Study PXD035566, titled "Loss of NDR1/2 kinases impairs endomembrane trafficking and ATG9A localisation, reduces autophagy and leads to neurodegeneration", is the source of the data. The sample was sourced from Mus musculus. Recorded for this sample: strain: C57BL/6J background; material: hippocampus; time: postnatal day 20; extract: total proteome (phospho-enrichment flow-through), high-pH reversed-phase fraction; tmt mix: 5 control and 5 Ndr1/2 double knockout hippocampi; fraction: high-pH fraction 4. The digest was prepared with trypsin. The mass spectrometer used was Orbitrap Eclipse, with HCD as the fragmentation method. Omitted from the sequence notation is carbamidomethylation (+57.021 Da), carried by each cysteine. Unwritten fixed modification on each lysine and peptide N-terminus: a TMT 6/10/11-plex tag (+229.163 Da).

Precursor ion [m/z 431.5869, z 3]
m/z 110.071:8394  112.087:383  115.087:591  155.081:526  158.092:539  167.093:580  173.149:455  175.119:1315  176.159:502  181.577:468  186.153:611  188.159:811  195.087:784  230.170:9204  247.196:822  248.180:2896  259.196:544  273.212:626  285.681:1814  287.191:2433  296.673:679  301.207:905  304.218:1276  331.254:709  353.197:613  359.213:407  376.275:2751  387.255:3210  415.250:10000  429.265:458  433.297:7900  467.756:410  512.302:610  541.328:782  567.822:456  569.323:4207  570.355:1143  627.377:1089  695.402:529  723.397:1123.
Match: GQPGPGHGK
ID confidence: almost certain, 99%
Modifications: only the fixed ones; Theoretical neutral mass: 1291.7403 Da; Error: -1.1 ppm; Share of listed intensity explained: 78%; Cleavages seen: 8 of 8; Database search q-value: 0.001; Residues the ladder does not order: none
Peak assignments:
ion	m/z
y1 +K	376.275
y2 +G	433.297
y3 +H	570.355
y3^2+	285.681
y4 +G	627.377
b1 +G	287.191
b2 +Q	415.250
b3 +P	512.302
b4 +G	569.323
b6 +PG	723.397
a1	259.196
a2	387.255
a4	541.328
a6	695.402
PG internal	155.081
GH-CO internal	167.093
GH internal	195.087
imm. H	110.071
intact tag	230.170